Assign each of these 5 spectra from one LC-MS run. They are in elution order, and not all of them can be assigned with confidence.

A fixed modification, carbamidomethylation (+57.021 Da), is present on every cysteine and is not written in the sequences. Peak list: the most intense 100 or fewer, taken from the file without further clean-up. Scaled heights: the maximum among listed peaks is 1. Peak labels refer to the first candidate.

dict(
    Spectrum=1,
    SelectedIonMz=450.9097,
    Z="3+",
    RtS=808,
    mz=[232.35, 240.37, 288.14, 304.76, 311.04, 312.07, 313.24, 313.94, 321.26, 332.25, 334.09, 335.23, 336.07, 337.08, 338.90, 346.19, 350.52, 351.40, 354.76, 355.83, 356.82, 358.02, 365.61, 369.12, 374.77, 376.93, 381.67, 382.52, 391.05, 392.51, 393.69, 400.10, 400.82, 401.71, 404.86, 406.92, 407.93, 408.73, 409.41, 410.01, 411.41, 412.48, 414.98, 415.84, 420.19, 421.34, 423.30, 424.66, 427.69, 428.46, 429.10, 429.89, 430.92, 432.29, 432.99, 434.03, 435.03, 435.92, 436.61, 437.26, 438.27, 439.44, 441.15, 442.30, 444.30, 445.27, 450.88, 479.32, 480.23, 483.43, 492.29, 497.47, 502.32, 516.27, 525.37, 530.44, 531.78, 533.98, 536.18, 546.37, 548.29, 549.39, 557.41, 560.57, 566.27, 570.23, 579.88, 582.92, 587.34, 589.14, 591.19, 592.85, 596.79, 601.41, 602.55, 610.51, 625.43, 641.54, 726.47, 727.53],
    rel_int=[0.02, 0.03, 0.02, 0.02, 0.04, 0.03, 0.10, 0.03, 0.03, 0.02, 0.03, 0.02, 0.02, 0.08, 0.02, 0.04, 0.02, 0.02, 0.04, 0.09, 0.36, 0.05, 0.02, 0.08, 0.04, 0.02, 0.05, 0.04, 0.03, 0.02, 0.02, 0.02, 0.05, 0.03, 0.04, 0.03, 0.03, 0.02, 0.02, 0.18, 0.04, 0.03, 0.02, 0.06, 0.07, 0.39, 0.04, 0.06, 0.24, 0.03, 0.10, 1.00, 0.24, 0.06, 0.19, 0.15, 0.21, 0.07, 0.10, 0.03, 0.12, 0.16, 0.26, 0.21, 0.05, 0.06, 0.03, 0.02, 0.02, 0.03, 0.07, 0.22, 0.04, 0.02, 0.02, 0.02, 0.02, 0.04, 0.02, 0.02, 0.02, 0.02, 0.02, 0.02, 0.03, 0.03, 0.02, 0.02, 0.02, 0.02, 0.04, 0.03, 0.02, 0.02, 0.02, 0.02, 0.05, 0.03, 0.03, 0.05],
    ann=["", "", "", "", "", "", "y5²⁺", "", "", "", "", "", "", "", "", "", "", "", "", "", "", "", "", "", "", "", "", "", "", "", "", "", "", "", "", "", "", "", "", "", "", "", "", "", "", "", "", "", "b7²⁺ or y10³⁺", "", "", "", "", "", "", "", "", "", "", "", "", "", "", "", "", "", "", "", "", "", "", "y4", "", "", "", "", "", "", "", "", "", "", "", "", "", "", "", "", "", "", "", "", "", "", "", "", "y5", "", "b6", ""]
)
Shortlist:
- AVDRFHKQHGR [fairly high, 90%]
Modifications: none
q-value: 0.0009

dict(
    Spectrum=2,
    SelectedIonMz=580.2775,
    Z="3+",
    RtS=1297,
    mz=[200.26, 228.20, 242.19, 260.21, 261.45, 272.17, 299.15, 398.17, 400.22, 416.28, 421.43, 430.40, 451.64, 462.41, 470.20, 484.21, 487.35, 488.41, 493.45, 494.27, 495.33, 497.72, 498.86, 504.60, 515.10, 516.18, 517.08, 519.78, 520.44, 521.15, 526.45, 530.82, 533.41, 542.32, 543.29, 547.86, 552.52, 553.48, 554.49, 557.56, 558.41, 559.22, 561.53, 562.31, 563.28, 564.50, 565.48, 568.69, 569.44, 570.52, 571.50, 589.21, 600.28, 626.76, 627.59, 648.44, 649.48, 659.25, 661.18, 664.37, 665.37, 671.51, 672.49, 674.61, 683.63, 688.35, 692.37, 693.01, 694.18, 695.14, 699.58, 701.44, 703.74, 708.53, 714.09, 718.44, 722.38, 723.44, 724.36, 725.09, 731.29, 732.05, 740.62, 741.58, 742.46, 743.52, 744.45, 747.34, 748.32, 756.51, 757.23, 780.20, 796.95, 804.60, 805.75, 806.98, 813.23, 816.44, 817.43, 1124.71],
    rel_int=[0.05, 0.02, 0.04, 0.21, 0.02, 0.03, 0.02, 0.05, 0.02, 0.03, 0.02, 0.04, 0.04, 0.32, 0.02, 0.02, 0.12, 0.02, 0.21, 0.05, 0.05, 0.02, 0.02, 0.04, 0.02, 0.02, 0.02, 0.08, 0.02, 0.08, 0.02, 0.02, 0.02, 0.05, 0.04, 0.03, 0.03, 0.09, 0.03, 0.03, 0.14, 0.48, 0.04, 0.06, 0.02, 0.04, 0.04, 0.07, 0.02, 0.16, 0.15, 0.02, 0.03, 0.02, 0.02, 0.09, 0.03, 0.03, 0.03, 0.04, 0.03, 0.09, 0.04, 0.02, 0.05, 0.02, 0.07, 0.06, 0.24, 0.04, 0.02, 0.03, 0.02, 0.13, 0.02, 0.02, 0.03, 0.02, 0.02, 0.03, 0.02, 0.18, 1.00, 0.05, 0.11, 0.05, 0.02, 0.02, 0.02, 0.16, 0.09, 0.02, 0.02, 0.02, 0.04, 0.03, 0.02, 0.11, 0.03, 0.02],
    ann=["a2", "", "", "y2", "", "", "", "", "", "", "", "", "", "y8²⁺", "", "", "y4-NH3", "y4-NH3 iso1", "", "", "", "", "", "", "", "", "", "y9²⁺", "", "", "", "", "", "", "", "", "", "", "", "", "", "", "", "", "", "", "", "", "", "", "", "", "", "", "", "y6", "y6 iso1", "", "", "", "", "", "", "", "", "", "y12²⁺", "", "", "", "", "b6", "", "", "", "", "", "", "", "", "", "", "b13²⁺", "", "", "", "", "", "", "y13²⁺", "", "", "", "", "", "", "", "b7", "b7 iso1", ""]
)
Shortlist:
- NLKSEEDM[Oxidation]KGSEDLK [high, 99%]
Modifications: oxidation on M8
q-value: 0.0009

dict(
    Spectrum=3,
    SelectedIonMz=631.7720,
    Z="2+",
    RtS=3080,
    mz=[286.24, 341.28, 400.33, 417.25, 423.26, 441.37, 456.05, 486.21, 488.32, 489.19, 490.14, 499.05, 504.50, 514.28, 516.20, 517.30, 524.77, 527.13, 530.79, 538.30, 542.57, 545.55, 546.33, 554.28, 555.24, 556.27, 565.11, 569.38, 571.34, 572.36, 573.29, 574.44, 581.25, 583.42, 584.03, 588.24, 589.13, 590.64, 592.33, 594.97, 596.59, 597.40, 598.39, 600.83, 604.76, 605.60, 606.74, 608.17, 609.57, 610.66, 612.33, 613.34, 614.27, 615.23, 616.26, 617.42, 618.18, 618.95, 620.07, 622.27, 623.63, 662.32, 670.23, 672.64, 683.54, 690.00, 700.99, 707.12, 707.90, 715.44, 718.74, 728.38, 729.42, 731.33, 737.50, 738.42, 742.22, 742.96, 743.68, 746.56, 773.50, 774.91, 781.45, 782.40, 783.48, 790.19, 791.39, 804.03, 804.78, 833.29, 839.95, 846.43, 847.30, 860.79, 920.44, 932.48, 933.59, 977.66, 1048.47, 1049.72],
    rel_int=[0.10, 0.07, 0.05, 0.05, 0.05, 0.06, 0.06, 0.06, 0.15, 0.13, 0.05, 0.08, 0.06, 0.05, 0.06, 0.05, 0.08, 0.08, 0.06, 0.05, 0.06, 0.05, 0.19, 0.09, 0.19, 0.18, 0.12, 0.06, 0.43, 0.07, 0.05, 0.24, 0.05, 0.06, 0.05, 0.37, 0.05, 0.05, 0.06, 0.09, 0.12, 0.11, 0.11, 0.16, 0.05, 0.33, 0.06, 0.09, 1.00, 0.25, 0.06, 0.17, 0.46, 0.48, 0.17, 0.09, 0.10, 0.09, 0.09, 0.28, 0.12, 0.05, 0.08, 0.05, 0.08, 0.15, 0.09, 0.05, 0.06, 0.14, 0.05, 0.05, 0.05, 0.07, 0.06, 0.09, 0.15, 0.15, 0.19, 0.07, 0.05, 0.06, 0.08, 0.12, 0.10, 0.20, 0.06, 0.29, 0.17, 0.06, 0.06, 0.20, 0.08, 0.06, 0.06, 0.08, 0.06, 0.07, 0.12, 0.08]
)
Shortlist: no reliable match

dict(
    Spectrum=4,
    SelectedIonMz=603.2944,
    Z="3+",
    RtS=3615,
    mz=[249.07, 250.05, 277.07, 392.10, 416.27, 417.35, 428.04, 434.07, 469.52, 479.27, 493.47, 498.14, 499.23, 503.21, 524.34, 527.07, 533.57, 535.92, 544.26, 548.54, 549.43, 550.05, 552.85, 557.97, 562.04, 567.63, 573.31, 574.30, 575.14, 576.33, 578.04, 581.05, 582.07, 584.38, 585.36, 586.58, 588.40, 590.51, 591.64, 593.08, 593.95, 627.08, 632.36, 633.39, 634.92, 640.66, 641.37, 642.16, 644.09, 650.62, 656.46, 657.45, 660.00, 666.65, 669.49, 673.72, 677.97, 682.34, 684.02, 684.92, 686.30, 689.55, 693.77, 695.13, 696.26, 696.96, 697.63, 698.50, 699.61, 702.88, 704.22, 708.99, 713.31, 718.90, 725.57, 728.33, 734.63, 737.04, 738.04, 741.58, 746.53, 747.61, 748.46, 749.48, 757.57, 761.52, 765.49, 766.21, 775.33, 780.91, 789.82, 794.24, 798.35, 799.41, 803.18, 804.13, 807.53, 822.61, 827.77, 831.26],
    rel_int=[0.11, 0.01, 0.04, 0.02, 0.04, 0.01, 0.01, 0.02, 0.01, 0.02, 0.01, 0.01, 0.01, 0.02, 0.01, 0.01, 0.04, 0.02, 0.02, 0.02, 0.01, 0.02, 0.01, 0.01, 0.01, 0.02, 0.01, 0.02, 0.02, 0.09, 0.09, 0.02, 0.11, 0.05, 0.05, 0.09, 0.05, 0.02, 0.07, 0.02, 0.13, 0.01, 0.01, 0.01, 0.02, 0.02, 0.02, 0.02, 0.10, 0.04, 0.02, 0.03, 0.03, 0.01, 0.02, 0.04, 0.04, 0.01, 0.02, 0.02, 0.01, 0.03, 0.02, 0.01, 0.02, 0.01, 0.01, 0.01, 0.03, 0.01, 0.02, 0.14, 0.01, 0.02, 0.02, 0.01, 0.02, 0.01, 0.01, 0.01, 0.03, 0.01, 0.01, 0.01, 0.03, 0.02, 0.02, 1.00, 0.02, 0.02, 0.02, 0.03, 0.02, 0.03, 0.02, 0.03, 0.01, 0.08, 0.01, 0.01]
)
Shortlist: unknown

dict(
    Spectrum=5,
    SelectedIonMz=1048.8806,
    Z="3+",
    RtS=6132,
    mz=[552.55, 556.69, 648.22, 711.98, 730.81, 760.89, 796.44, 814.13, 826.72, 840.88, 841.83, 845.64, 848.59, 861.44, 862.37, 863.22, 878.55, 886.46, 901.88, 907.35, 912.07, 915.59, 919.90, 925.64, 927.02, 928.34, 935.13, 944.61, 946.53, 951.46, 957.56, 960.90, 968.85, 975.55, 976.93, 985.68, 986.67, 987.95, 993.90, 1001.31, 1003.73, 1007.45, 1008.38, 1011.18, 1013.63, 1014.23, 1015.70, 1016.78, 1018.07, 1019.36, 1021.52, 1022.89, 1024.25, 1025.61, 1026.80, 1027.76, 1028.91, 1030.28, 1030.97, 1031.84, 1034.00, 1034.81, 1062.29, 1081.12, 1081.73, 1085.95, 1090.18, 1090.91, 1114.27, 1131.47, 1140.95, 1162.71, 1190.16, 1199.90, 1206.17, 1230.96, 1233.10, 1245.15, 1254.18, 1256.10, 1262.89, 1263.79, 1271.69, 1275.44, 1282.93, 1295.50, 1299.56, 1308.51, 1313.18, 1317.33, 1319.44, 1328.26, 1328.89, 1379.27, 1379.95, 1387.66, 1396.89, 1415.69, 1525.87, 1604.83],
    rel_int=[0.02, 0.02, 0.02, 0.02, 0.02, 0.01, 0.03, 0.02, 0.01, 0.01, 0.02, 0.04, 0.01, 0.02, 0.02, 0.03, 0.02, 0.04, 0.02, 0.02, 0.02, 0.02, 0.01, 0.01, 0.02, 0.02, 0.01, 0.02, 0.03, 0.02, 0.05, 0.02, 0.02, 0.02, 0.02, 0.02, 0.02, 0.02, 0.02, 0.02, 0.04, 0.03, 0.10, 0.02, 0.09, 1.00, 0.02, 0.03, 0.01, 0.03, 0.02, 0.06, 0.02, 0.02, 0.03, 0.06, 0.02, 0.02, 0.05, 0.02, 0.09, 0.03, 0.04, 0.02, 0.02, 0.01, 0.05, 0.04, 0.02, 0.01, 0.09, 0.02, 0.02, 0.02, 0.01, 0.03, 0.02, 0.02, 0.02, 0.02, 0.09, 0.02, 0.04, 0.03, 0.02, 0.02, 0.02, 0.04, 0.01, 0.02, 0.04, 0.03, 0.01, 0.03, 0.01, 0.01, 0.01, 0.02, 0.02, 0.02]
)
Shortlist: not identified

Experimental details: Source species: Mus musculus. Proteins were digested with trypsin. The instrument was LTQ Orbitrap Elite, and the fragmentation method was CID. Fragment m/z values are accurate only to about 0.5.